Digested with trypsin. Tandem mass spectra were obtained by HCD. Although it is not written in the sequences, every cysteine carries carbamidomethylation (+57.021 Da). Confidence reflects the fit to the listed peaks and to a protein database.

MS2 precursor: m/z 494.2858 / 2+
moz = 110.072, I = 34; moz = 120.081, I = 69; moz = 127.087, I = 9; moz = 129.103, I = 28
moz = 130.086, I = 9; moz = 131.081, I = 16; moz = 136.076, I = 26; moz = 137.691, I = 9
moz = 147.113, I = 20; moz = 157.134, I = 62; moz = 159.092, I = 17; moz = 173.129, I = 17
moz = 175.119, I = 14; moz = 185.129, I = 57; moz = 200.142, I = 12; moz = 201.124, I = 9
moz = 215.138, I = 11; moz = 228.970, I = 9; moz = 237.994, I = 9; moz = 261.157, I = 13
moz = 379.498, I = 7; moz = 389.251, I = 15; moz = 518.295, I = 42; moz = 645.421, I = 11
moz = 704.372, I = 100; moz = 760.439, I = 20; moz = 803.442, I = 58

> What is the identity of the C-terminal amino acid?
The residue is arginine (R).

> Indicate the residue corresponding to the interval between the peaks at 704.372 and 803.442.
Difference 99.070, in line with valine (V) (residue mass 99.068).

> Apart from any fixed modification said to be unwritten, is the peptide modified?
No modifications to list.

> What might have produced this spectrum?
#1 ALVWELTR, confident, 99%

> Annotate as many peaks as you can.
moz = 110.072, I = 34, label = ?; moz = 120.081, I = 69, label = ?; moz = 127.087, I = 9, label = ?; moz = 129.103, I = 28, label = ?
moz = 130.086, I = 9, label = ?; moz = 131.081, I = 16, label = ?; moz = 136.076, I = 26, label = ?; moz = 137.691, I = 9, label = ?
moz = 147.113, I = 20, label = ?; moz = 157.134, I = 62, label = a2; moz = 159.092, I = 17, label = W immonium; moz = 173.129, I = 17, label = ?
moz = 175.119, I = 14, label = y1; moz = 185.129, I = 57, label = b2; moz = 200.142, I = 12, label = ?; moz = 201.124, I = 9, label = ?
moz = 215.138, I = 11, label = int(LT); moz = 228.970, I = 9, label = ?; moz = 237.994, I = 9, label = ?; moz = 261.157, I = 13, label = ?
moz = 379.498, I = 7, label = ?; moz = 389.251, I = 15, label = y3; moz = 518.295, I = 42, label = y4; moz = 645.421, I = 11, label = ?
moz = 704.372, I = 100, label = y5; moz = 760.439, I = 20, label = ?; moz = 803.442, I = 58, label = y6

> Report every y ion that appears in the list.
y1, y3, y4, y5 and y6.

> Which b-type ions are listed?
b2.